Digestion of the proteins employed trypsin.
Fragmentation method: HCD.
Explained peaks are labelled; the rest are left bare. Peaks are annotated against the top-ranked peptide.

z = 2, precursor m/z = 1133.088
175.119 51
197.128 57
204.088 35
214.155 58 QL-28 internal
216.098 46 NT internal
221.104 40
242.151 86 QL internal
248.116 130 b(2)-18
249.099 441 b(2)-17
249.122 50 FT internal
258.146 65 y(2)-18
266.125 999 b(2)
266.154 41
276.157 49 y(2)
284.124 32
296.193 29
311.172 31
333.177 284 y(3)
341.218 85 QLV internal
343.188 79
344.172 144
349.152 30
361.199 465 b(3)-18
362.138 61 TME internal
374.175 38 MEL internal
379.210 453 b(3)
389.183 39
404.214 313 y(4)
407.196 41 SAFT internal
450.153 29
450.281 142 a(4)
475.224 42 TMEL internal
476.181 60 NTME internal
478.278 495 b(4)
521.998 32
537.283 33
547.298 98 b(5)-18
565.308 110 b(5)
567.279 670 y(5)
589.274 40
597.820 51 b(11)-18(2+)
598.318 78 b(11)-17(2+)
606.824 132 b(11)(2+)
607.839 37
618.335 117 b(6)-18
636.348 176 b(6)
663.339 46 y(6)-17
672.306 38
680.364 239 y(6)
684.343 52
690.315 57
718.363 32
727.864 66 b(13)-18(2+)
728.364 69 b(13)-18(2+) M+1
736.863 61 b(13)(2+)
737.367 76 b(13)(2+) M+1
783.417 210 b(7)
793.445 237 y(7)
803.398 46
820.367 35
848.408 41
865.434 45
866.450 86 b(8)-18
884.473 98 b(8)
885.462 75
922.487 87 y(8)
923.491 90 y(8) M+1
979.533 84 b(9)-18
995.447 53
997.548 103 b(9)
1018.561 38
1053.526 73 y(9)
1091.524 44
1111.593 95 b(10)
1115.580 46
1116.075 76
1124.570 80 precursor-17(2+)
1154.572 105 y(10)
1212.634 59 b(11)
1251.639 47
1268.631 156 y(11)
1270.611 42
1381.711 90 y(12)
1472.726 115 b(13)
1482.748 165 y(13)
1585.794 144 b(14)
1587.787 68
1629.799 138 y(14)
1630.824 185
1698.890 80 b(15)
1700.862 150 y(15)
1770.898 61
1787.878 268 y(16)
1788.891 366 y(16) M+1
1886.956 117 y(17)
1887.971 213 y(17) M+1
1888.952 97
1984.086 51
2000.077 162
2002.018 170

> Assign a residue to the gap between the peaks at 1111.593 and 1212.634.
Gap: 101.041 | Match: threonine (T) | Residue mass: 101.048

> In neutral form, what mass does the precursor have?
It comes to 2264.161 Da, via (m/z − 1.00728) × 2.

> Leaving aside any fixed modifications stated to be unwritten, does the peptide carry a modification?
No, none to report.

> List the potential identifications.
HQLVSAFTLNTMELIYAGEK, probability 99%

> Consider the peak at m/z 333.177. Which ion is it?
m/z 333.177: y(3), the last 3 residues (GEK), charge 1+.

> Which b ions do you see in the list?
b2, b3, b4, b5, b6, b7, b8, b9, b10, b11, b13, b14 and b15.